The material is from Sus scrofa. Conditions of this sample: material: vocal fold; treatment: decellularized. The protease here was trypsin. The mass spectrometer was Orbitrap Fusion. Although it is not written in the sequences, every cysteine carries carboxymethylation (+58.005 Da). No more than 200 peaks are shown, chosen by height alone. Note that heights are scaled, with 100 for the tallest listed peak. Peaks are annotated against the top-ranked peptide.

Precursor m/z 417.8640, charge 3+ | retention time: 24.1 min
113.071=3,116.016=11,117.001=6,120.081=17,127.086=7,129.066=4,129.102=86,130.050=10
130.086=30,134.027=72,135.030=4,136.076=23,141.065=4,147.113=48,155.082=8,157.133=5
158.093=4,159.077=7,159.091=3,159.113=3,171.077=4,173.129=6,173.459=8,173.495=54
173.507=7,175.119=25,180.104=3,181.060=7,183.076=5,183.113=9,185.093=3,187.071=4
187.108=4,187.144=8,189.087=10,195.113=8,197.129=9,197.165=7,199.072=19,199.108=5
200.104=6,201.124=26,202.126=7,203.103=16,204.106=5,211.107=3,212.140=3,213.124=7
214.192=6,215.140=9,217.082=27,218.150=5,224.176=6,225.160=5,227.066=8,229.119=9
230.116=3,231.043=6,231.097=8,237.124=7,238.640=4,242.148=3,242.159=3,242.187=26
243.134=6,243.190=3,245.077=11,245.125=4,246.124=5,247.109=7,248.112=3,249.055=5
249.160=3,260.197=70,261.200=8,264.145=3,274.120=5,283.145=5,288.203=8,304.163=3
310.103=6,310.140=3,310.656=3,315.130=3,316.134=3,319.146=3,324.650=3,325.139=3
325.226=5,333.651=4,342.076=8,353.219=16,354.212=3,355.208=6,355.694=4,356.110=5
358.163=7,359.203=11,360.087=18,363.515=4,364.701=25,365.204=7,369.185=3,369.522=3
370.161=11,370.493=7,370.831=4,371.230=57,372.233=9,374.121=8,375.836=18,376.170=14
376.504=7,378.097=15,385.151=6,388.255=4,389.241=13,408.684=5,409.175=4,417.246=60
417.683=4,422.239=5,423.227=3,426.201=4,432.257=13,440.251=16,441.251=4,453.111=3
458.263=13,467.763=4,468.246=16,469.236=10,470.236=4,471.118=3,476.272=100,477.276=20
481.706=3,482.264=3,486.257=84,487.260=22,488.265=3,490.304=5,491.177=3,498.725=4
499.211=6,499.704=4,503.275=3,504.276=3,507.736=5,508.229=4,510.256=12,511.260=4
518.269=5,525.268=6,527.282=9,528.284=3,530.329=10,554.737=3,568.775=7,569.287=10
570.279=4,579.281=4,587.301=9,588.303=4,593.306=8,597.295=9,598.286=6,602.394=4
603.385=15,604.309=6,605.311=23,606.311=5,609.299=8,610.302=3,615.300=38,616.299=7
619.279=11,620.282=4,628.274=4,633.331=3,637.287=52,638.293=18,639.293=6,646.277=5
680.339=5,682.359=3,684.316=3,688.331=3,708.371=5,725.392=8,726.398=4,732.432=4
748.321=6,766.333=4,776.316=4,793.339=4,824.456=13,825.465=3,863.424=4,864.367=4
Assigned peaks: 129.102 [y1-H2O], 130.086 [y1-NH3], 147.113 [y1], 214.192 [a2], 224.176 [b2-H2O], 225.160 [b2-NH3], 238.640 [y4 2+], 242.187 [b2], 243.190 [b2 iso1], 260.197 [y2], 261.200 [y2 iso1], 310.140 [y5-H2O 2+], 319.146 [y5 2+], 353.219 [b3-H2O], 356.110 [int. EDE-H2O], 358.163 [int. LED], 360.087 [int. ECS-H2O], 371.230 [b3], 372.233 [b3 iso1], 374.121 [int. EDE], 378.097 [int. ECS], 389.241 [y3], 458.263 [y4-H2O], 468.246 [b4-H2O], 476.272 [y4], 477.276 [y4 iso1], 486.257 [b4], 487.260 [b4 iso1], 488.265 [b4 iso2], 587.301 [a5], 588.303 [a5 iso1], 597.295 [b5-H2O], 615.300 [b5], 616.299 [b5 iso1], 619.279 [y5-H2O], 620.282 [y5-H2O iso1], 637.287 [y5], 638.293 [y5 iso1], 639.293 [y5 iso2], 748.321 [y6-H2O], 766.333 [y6], 776.316 [b6]
Hits:
* KLEDECSELK (prob. 0.99)
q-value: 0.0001